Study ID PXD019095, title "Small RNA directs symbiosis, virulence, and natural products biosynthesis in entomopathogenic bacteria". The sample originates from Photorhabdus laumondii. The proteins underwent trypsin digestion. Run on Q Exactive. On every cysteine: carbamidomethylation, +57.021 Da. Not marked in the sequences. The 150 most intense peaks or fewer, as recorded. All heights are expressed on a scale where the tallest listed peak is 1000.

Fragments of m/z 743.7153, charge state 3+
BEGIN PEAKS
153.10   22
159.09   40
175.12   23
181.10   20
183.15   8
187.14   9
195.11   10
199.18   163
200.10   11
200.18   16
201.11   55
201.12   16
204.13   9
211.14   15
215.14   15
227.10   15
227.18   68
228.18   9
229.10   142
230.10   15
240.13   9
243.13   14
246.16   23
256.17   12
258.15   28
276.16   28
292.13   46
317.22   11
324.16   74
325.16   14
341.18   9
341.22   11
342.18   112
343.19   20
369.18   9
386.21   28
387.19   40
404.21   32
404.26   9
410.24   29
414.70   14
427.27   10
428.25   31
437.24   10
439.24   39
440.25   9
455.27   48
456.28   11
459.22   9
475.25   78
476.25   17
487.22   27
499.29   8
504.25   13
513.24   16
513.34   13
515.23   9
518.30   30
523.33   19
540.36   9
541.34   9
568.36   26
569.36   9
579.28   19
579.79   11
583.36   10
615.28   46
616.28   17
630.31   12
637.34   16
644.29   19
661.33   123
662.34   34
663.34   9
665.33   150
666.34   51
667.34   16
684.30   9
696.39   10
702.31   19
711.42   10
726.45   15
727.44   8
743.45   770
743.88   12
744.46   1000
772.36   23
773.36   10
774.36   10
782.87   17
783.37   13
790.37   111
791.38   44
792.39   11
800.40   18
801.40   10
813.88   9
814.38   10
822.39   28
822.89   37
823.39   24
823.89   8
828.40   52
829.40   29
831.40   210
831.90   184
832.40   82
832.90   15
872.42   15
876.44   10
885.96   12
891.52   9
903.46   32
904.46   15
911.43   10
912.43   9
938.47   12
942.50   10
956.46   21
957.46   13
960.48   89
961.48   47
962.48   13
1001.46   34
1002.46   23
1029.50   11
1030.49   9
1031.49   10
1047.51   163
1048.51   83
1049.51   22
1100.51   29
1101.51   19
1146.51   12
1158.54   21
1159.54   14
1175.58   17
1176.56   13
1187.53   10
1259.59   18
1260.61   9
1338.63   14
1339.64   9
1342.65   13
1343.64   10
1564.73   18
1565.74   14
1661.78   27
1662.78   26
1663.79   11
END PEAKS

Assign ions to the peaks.
276.16: y2
475.25: y4
661.33: y5
790.37: y6
903.46: y7
960.48: y8
1047.51: y9
1175.58: y10
1338.63: y11
1564.73: y13
782.87: y13^2
1661.78: y14
831.40: y14^2
227.18: b2
455.27: b4
568.36: b5
258.15: y2-H2O
386.21: y3-H2O
387.19: y3-NH3
772.36: y6-H2O
1029.50: y9-H2O
1030.49: y9-NH3
1158.54: y10-NH3
579.28: y10-H2O^2
774.36: y13-NH3^2
822.39: y14-H2O^2
822.89: y14-NH3^2
199.18: a2
427.27: a4
540.36: a5
183.15: int. IP-CO
195.11: int. PP
200.10: int. AQ
201.11: int. PM-CO
211.14: int. IP
215.14: int. LE-CO
227.10: int. PE
229.10: int. PM
243.13: int. LE
292.13: int. YQ
324.16: int. PPE
342.18: int. IPM
437.24: int. LPPE
439.24: int. PMLP
487.22: int. PPEY
515.23: int. EWAQ
615.28: int. PPEYQ
665.33: int. PMLPPE
702.31: int. PPEYQS
159.09: immonium W
200.18: a2 iso1
228.18: b2 iso1
230.10: int. PM iso1
325.16: int. PPE iso1
343.19: int. IPM iso1
440.25: int. PMLP iso1
456.28: b4 iso1
476.25: y4 iso1
569.36: b5 iso1
579.79: y10-H2O^2 iso1
616.28: int. PPEYQ iso1
662.34: y5 iso1
663.34: y5 iso2
666.34: int. PMLPPE iso1
667.34: int. PMLPPE iso2
773.36: y6-H2O iso1
783.37: y13^2 iso1
791.38: y6 iso1
792.39: y6 iso2
823.39: y14-NH3^2 iso1
823.89: y14-NH3^2 iso2
831.90: y14^2 iso1
832.40: y14^2 iso2
832.90: y14^2 iso3
904.46: y7 iso1
961.48: y8 iso1
962.48: y8 iso2
1031.49: y9-NH3 iso1
1048.51: y9 iso1
1049.51: y9 iso2
1159.54: y10-NH3 iso1
1176.56: y10 iso1
1339.64: y11 iso1
1565.74: y13 iso1
1662.78: y14 iso1
1663.79: y14 iso2

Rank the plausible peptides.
{"LIPMLPPEYQSGLEWAQEK": "99%"}

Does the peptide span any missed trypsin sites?
No.

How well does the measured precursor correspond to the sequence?
The calculated value is m/z 743.7135, and the resulting error is +2.4 ppm.

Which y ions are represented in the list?
y2, y4, y5, y6, y7, y8, y9, y10, y11, y13 and y14.

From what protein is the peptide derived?
N5-carboxyaminoimidazole ribonucleotide synthase (purK, A0A6L9JKJ7), residues 340 to 358.